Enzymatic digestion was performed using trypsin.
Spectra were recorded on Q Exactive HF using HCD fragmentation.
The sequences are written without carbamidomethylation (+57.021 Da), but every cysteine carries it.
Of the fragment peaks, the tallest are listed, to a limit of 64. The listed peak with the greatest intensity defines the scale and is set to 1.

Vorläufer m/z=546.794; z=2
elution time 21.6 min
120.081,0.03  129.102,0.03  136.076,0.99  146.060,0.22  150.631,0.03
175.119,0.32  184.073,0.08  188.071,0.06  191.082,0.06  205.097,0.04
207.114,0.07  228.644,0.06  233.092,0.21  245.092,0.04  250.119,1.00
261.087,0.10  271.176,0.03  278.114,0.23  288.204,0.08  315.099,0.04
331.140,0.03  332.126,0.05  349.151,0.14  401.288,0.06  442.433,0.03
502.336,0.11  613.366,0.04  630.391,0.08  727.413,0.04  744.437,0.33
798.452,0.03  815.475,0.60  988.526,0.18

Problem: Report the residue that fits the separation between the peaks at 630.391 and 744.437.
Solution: The step is 114.046; asparagine (N) has residue mass 114.043 and matches it.

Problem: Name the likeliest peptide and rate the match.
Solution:
  NYANQTLLR, probability 99%

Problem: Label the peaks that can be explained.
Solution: Imm-Y 136.08, y1 175.12, a2 250.12, b2-NH3 261.09, y2-NH3 271.18, b2 278.11, y2 288.20, b3-H2O 331.14, b3-NH3 332.13, b3 349.15, y3 401.29, y4 502.34, y5-NH3 613.37, y5 630.39, y6-NH3 727.41, y6 744.44, y7-NH3 798.45, y7 815.48

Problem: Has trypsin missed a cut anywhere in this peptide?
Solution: No site was missed.

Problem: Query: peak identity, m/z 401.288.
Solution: Ion y3 is the peak at m/z 401.288: the last 3 residues (LLR), charge 1+.